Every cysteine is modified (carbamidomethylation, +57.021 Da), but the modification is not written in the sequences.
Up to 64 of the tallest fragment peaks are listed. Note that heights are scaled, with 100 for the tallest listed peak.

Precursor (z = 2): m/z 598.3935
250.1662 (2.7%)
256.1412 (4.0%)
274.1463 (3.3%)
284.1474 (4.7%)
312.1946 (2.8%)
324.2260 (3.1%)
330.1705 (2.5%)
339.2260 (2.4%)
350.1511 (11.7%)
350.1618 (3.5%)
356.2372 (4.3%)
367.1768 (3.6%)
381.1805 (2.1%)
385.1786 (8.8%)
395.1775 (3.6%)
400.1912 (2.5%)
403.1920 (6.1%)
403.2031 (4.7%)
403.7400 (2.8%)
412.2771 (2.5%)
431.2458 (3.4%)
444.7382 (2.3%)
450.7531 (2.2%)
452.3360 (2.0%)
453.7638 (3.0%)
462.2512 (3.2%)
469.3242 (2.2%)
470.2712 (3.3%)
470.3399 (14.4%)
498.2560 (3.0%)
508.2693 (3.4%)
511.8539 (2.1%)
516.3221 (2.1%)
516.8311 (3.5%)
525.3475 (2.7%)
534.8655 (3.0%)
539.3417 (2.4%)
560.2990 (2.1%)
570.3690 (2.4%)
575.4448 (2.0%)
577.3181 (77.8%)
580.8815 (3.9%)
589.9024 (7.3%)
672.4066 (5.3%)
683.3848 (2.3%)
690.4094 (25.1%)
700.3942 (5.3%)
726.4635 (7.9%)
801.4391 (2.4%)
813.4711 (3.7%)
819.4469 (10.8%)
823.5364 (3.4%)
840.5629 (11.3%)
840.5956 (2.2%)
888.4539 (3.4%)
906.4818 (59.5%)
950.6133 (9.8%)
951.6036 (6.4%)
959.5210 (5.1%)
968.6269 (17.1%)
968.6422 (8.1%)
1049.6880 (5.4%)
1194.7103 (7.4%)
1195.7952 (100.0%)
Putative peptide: KVQEIKPIIK
Chance of being right: 90%
Monoisotopic mass: 1194.7700 Da
Precursor mass error: +2.0 ppm
Intensity explained: 35%
Cleavages seen: 4 of 9
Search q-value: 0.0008
What each peak is:
356.24: b3
412.28: y7-NH3²⁺
470.34: y4
516.83: b9-NH3²⁺
525.35: b9²⁺
726.46: b6
823.54: y7-NH3
840.56: y7
950.61: y8-H2O
951.60: y8-NH3
968.63: y8
1049.69: b9
1195.80: precursor

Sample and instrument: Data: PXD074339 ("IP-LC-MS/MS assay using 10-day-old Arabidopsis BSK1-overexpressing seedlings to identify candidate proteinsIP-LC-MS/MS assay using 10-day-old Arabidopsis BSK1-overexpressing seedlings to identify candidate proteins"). Source species: Arabidopsis thaliana. The study seeks proteins that interact with the kinase BSK1 in Arabidopsis. Conditions of this sample: material: seedlings; time: 10 days; extract: anti-GFP immunoprecipitation. Proteolysis: trypsin. Instrument and fragmentation method: timsTOF Pro, CID.